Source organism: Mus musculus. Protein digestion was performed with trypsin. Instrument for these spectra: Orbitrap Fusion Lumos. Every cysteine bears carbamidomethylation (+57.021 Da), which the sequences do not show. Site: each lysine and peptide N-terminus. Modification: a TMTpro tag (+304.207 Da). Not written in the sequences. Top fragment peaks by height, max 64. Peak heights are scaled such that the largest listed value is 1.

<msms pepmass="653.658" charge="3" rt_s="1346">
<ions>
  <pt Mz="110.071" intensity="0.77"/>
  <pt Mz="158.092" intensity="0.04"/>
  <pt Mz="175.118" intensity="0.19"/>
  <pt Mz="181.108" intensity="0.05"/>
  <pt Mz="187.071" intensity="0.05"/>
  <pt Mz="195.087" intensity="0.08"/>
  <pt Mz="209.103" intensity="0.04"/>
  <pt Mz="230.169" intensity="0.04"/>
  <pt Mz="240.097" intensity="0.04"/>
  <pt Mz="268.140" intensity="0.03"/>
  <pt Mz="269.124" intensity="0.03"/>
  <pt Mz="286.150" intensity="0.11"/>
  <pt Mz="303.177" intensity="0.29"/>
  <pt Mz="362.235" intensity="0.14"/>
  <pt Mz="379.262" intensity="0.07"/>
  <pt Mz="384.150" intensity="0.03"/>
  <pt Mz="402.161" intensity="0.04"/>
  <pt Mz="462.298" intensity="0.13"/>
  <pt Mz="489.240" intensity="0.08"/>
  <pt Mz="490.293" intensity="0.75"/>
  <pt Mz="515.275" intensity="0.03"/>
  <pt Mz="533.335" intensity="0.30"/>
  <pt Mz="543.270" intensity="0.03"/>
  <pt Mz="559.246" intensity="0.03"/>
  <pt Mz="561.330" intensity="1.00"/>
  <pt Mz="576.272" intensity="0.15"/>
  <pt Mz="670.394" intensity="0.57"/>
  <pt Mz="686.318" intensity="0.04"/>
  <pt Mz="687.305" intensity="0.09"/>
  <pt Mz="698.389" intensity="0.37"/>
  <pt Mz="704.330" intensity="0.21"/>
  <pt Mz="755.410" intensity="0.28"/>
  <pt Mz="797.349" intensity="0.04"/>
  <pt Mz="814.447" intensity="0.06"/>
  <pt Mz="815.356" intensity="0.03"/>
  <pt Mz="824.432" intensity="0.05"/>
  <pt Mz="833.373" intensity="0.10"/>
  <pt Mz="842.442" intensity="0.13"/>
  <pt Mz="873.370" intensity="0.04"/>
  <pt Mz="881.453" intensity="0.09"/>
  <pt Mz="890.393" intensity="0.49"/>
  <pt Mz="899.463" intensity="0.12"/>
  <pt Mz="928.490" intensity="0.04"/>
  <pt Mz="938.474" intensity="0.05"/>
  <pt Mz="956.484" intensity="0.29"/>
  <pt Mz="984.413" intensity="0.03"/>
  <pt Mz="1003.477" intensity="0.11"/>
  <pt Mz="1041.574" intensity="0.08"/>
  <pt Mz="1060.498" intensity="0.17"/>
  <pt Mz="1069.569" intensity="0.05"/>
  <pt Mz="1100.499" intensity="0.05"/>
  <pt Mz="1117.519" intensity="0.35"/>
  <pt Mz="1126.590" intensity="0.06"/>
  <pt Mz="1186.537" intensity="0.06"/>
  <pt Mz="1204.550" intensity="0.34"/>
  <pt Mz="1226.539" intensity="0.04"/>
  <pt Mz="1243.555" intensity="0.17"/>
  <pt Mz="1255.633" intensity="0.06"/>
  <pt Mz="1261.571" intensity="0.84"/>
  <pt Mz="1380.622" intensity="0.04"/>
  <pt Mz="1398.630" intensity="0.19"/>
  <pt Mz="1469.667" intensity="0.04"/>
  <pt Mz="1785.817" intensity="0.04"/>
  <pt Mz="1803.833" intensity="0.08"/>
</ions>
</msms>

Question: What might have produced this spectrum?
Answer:
- GQAHGSGGLGEQSGEQR, almost certain

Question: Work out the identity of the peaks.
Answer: b3 = 561.330, y13 = 1261.571, imm. H = 110.071, b2 = 490.293, a4 = 670.394, y8 = 890.393, b4 = 698.389, y11 = 1117.519, y12 = 1204.550, a3 = 533.335, b8 = 956.484, y2 = 303.177, b5 = 755.410, y6 = 704.330, y14 = 1398.630, y1 = 175.118, y13-H2O = 1243.555, y10 = 1060.498, y5 = 576.272, b1 = 362.235, a2 = 462.298, b6 = 842.442, b7 = 899.463, y9 = 1003.477, y2-NH3 = 286.150, y7 = 833.373, b7-H2O = 881.453, y6-NH3 = 687.305, int HG = 195.087, a9 = 1041.574, y4 = 489.240, a6 = 814.447, y12-H2O = 1186.537, b10 = 1126.590, b11 = 1255.633, y11-NH3 = 1100.499, b8-H2O = 938.474, b6-H2O = 824.432, b9 = 1069.569, int AH-CO = 181.108, int GE = 187.071, y15 = 1469.667, y1-NH3 = 158.092, a8 = 928.490, y8-NH3 = 873.370, y6-H2O = 686.318, int GEQS = 402.161, int AH = 209.103, y14-H2O = 1380.622, y5-NH3 = 559.246, y7-H2O = 815.356

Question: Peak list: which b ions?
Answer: b1, b2, b3, b4, b5, b6, b7, b8, b9, b10 and b11.

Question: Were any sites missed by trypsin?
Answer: No missed sites.